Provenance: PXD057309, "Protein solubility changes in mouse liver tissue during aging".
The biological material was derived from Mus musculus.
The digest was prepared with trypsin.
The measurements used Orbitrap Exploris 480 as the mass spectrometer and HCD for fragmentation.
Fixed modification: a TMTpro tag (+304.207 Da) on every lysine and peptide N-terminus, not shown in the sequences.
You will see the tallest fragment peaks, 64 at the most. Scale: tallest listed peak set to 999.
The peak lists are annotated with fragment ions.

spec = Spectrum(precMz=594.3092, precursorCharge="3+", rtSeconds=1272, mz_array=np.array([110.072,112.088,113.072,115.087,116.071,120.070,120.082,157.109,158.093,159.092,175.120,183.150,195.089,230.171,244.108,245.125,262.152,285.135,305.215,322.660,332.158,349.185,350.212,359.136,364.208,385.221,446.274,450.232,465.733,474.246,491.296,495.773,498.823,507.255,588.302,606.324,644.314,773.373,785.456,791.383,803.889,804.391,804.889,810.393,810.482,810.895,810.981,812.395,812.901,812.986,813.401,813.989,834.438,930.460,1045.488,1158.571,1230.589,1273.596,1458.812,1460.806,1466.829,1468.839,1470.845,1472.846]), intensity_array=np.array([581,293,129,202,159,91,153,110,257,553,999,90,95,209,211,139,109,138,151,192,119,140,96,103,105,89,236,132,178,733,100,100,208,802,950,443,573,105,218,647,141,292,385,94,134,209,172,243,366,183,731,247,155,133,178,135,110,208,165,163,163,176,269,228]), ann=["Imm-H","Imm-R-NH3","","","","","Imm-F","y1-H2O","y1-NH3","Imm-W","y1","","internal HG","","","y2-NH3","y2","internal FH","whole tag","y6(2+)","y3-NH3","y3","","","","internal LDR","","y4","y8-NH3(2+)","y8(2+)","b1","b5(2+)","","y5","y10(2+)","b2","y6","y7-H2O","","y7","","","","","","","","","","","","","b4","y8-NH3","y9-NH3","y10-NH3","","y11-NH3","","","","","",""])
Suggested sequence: WDLDRFHGTSSR
Match confidence: confident, 99%
Elemental formula: C72[13C]7H118N22[15N]2O23
Bonds covered: 10 of 11
Residues the ladder does not order: L3-D4